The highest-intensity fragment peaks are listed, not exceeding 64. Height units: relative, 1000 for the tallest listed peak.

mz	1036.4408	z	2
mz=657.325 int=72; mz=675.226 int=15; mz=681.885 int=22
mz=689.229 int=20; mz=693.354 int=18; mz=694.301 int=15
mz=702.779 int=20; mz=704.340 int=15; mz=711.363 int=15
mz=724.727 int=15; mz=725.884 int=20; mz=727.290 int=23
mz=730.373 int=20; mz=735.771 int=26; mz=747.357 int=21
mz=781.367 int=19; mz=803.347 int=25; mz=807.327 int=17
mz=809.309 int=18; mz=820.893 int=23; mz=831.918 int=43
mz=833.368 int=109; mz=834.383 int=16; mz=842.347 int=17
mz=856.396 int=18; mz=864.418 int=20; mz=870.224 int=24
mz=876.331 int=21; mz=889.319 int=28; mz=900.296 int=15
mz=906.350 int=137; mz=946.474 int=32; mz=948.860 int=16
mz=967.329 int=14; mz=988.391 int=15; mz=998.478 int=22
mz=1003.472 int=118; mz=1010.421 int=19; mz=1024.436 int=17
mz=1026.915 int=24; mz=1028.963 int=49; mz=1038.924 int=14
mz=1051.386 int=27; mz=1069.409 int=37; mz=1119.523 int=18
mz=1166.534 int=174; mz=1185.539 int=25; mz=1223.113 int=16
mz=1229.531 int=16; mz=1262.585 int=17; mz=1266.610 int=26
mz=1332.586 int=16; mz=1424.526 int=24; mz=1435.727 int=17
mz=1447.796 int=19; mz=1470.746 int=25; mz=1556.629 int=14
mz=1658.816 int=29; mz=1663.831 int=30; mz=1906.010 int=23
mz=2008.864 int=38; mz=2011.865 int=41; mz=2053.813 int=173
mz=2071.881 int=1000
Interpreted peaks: 704.340 y6, 833.368 y7, 946.474 y8, 1003.472 y9, 1166.534 y10, 906.350 b8, 1069.409 b9, 675.226 b6-H2O, 842.347 b8-CH4SO, 889.319 b8-NH3, 1051.386 b9-H2O, 2071.881 prec
Candidate peptides: {"M[Oxidation]ATDEENVYGLEENAQSR": "90%"}
Modified residues: oxidation on M1; Share of listed intensity explained: 56%; Bonds covered: 5 of 17; Taxon: Homo sapiens; Precursor neutral mass: 2070.867 Da; Order taken from the database: M1-V8, E13-R18

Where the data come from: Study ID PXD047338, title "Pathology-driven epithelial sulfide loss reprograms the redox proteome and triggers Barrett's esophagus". Taxonomy: Homo sapiens. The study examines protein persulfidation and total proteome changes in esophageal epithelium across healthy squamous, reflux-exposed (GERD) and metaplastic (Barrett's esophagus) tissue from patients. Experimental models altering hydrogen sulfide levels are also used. Recorded for this sample: material: esophageal biopsy. Digested with trypsin. Spectrometer: timsTOF Pro 2.